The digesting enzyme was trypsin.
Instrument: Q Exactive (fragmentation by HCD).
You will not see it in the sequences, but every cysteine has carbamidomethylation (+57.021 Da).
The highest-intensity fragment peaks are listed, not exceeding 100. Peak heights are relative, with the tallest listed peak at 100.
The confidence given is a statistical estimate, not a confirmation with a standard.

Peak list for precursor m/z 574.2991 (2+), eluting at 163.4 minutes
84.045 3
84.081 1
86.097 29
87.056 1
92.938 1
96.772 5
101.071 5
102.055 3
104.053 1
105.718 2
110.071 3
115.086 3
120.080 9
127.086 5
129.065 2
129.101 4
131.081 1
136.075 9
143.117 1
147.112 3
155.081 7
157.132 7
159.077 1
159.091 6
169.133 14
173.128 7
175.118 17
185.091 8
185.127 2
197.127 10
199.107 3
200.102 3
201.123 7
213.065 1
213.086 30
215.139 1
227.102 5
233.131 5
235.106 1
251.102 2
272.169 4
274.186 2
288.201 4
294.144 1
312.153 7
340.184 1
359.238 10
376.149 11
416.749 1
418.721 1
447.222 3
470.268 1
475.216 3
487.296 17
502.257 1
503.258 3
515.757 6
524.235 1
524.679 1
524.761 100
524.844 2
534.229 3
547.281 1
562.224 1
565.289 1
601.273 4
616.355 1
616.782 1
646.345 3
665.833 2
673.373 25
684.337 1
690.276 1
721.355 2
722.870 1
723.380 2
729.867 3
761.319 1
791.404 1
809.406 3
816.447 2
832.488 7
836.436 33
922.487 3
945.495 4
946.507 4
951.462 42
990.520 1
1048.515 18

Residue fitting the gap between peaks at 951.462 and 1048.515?
The residue matching the gap of 97.053 is proline (P), residue mass 97.053.

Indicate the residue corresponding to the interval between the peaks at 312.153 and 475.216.
The match is tyrosine (Y): gap 163.063, residue mass 163.063.

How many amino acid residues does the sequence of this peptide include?
Number of residues: 9.

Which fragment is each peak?
y8²⁺: 524.761
y7: 951.462
y6: 836.436
internal PD: 213.086
immonium L/I: 86.097
y5: 673.373
y8: 1048.515
y1: 175.118
y4: 487.296
a2: 169.133
internal PDY: 376.149
b2: 197.127
y3: 359.238
immonium Y: 136.075
internal PD-CO: 185.091
internal AI-CO: 157.132
b3: 312.153
y8-H2O²⁺: 515.757
immonium W: 159.091
immonium Q: 101.071
y2: 288.201
a4: 447.222
immonium Q-NH3: 84.045
internal QA: 200.102
b4: 475.216
internal AI: 185.127
parent-H2O²⁺: 565.289
y4-NH3: 470.268
internal PDYWQA: 761.319
b3-H2O: 294.144
internal PDYW: 562.224
y6²⁺: 418.721

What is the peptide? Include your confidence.
VPDYWQAIR
Conf.: 0.99
Competing matches: none found

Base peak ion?
For m/z 524.761, the assignment is y8²⁺: the last 8 residues (PDYWQAIR), charge 2+.

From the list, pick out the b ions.
b2, b3 and b4.